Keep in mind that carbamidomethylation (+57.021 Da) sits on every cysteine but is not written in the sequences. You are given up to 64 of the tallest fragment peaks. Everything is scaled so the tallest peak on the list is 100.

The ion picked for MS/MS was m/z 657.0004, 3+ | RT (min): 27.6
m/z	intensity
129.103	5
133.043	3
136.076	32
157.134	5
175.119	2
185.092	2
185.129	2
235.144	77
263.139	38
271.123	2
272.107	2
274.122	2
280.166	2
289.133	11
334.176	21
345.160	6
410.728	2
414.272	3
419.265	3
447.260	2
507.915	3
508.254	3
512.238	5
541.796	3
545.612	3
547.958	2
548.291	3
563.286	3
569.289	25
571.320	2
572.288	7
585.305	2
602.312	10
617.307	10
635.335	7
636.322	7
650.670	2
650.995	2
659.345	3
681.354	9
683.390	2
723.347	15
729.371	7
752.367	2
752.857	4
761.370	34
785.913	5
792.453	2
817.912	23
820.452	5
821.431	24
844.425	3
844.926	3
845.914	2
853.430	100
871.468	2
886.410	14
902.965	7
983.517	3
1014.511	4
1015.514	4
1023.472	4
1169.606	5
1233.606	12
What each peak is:
| m/z | ion |
|---|---|
| 175.119 | y1 |
| 263.139 | b2 |
| 334.176 | b3 |
| 447.260 | b4 |
| 541.796 | b9²⁺ |
| 844.926 | y14-H2O²⁺ |
| 845.914 | b14-NH3²⁺ |
| 235.144 | a2 |
| 419.265 | a4 |
| 650.995 | prec-H2O³⁺ |
| 345.160 | internal-AIC |
| 133.043 | imm. C(cam) |
| 136.076 | imm. Y |
Proposed sequence: YVAICKPLHYMTVMSR (90%)
Mods: only the fixed ones | Chemical formula: C88H141N23O22S3 | Monoisotopic mass: 1967.9784 Da | Precursor error: +0.5 ppm | Observed mass: 1967.979 Da | Residues whose order the peaks leave open: Y1-V2, C5-H9, Y10-S15

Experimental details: The sample: run type: standard. Fragmentation | HCD. The sample consists of synthetic peptides.